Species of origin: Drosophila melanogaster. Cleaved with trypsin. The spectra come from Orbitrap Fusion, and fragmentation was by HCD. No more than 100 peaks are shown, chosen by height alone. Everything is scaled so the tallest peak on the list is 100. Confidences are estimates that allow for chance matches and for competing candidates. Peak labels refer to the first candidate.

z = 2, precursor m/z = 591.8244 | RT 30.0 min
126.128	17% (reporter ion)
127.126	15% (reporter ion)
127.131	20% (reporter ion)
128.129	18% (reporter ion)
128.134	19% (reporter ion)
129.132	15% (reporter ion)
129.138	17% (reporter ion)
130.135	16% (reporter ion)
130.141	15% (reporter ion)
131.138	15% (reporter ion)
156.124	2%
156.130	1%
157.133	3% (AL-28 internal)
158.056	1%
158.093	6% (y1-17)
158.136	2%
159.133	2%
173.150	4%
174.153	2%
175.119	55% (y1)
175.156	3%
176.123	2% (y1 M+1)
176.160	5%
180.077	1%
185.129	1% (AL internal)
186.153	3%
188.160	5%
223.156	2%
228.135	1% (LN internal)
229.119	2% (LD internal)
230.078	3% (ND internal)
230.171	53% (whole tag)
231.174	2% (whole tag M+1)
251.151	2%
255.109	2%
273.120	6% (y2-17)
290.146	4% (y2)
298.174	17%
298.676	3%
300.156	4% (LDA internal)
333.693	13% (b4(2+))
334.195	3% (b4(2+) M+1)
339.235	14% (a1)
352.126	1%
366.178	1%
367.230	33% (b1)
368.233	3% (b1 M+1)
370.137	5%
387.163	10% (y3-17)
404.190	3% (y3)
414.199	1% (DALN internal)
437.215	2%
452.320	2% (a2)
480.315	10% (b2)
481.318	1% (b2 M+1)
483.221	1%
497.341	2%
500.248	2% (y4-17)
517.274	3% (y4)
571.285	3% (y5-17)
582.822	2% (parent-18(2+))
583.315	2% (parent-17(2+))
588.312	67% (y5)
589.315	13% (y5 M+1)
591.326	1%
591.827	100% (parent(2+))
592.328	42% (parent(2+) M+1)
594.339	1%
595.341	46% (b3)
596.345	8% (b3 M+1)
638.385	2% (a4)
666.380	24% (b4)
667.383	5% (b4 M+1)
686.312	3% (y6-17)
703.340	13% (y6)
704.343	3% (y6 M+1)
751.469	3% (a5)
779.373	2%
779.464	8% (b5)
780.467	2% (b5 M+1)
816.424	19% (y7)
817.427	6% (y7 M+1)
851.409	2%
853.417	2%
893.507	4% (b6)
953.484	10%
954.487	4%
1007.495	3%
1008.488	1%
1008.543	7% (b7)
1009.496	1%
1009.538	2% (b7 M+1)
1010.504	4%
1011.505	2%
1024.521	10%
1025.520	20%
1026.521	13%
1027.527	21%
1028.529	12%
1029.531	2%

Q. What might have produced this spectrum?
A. [TMT6plex]-HLDALNDR (confident)

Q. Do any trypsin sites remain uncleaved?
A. No, none.

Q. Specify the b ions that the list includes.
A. b1, b2, b3, b4, b5, b6 and b7.

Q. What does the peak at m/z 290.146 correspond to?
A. m/z 290.146 = y2; the last 2 residues (DR), charge 1+.